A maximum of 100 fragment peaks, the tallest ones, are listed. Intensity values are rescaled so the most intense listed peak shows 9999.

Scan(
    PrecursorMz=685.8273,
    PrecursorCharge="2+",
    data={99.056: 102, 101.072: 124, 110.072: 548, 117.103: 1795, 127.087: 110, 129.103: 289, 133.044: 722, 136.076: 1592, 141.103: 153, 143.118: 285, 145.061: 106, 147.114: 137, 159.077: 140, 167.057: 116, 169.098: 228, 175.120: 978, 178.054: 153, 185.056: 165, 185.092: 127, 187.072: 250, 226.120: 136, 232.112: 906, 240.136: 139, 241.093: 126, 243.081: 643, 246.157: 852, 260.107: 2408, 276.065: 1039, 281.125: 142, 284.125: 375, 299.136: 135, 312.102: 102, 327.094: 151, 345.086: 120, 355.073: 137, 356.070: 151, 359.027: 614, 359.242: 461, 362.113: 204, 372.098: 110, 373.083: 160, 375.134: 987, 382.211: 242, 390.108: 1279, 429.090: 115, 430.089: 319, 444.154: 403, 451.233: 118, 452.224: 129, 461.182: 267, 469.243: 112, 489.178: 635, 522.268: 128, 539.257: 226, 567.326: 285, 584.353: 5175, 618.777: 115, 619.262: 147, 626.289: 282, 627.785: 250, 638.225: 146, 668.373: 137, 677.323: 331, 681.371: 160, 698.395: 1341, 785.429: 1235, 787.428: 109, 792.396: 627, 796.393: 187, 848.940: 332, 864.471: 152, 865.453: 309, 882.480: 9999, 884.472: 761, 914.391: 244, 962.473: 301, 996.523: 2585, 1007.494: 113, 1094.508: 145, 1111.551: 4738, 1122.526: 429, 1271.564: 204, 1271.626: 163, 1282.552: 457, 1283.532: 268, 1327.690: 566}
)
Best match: VC(cam)DNPSNPQLAR
Chance of being right: 0.99
Runners-up: none
Theoretical neutral mass: 1369.6408 Da; Mass error: -0.6 ppm; Cleavages seen: 9 of 11; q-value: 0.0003; Precursor neutral mass: 1369.640 Da; Residues whose order the peaks leave open: V1-C2, P8-Q9
Fragment assignments: 175.120 [y1]; 246.157 [y2]; 359.242 [y3]; 584.353 [y5]; 698.395 [y6]; 785.429 [y7]; 882.480 [y8]; 996.523 [y9]; 1111.551 [y10]; 260.107 [b2]; 375.134 [b3]; 489.178 [b4]; 567.326 [y5-NH3]; 681.371 [y6-NH3]; 864.471 [y8-H2O]; 865.453 [y8-NH3]; 627.785 [y11-NH3 2+]; 232.112 [a2]; 461.182 [a4]; 185.092 [internal-PS]; 226.120 [internal-PQ]; 276.065 [internal-C(cam)D]; 281.125 [internal-NPS-H2O]; 299.136 [internal-NPS]; 390.108 [internal-C(cam)DN]; 101.072 [Q immonium]; 133.044 [C(cam) immonium]

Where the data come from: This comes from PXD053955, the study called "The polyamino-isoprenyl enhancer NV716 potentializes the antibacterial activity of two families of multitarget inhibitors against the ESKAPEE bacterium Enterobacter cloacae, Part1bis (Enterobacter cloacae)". The biological source of the sample is Enterobacter cloacae. Conditions of this sample: strain: ATCC 23355; material: cell lysate; extract: streptavidin enrichment of click-labelled proteins. Proteins were subjected to digestion with trypsin. Instrument for these spectra: Q Exactive Plus. Charge deconvolution was applied to those fragments whose charge was readable.